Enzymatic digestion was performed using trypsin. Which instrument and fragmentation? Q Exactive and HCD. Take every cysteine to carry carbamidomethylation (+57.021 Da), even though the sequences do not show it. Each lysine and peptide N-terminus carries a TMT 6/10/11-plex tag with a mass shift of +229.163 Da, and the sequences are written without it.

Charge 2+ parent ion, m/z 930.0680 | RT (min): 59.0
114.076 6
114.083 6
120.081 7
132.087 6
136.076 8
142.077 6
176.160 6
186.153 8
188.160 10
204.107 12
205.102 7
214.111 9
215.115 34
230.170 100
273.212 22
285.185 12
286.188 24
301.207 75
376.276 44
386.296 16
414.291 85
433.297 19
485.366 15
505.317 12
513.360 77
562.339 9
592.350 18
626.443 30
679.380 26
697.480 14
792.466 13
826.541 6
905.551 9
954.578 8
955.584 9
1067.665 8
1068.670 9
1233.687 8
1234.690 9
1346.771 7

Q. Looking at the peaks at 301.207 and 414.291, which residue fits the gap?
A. The gap amounts to 113.084; the matching residue is leucine or isoleucine (L/I) at residue mass 113.084.

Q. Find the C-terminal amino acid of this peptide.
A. Lysine, K.

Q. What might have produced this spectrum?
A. ALVIAQELLSSEK
ID confidence: 0.99
Competing matches: nothing close

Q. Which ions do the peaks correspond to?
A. [(376.276, "y1"), (505.317, "y2"), (592.350, "y3"), (679.380, "y4"), (792.466, "y5"), (905.551, "y6"), (1233.687, "y9"), (1346.771, "y10"), (301.207, "b1"), (414.291, "b2"), (513.360, "b3"), (626.443, "b4"), (697.480, "b5"), (954.578, "b7"), (1067.665, "b8"), (273.212, "a1"), (386.296, "a2"), (485.366, "a3"), (230.170, "cleaved tag"), (955.584, "b7 M+1"), (1068.670, "b8 M+1"), (1234.690, "y9 M+1")]

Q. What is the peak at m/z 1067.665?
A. Identity of m/z 1067.665: b8 - the first 8 residues (ALVIAQEL), charge 1+.

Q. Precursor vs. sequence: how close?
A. The m/z calculates to 930.0663, so the error is +1.8 ppm.

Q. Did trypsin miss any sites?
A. Zero missed sites.

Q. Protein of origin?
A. FYVE, RhoGEF and PH domain-containing protein 5 (Fgd5, Q80UZ0), residues 648 to 660.